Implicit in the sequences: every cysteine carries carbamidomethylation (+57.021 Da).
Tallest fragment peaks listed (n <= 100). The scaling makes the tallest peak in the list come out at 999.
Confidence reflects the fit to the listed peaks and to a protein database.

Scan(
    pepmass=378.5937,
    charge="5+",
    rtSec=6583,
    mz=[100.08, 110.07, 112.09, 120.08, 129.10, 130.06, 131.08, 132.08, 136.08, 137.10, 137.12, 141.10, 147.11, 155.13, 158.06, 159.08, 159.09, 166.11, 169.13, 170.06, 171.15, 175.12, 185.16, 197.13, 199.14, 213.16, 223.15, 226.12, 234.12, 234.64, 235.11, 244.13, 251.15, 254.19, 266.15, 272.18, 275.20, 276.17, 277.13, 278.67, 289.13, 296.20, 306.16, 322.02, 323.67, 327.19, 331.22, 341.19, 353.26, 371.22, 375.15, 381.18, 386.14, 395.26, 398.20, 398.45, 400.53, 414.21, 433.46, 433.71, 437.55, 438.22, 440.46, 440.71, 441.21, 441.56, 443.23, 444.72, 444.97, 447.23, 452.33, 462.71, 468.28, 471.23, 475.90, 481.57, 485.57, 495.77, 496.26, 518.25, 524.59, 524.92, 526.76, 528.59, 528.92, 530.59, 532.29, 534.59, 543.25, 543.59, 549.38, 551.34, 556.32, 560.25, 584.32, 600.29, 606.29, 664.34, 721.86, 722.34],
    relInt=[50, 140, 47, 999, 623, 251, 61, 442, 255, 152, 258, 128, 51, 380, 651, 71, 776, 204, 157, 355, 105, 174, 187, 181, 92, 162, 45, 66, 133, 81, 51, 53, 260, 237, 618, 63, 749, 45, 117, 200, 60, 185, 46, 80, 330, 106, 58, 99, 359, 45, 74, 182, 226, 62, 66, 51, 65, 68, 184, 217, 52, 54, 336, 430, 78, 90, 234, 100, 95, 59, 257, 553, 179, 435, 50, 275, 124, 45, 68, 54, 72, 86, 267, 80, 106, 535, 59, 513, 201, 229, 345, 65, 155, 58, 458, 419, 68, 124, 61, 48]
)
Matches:
- IWFDKFKYDDAERR [99%]
Chemical formula: C88H125N23O24 | Calculated mass: 1887.9268 Da | Bond coverage: 11 of 13 | Source protein: Elongation factor 1-delta (EEF1D, P29692) | Protein positions: 11-24 | Protein's organism: Homo sapiens
Ion assignments: {"y1": 175.12, "y2": 331.22, "y2++": 166.11, "y4++": 266.15, "y5++": 323.67, "y6++": 381.18, "y7++": 462.71, "y8++": 526.76, "y9++": 600.29, "y9+++": 400.53, "y10++": 664.34, "y10+++": 443.23, "y11++": 721.86, "y11+++": 481.57, "y12+++": 530.59, "y8-NH3++": 518.25, "a2": 272.18, "immonium R-NH3": 112.09, "immonium F": 120.08, "immonium Y": 136.08, "immonium W": 159.09}

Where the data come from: Species sampled: Homo sapiens. The sample: material: prostate tissue (FFPE radical prostatectomy); extract: whole cell protein extract, SAX fractionated; method: Super-SILAC spike-in reference, Q Exactive. Protease used: trypsin. Precursors were fragmented using HCD.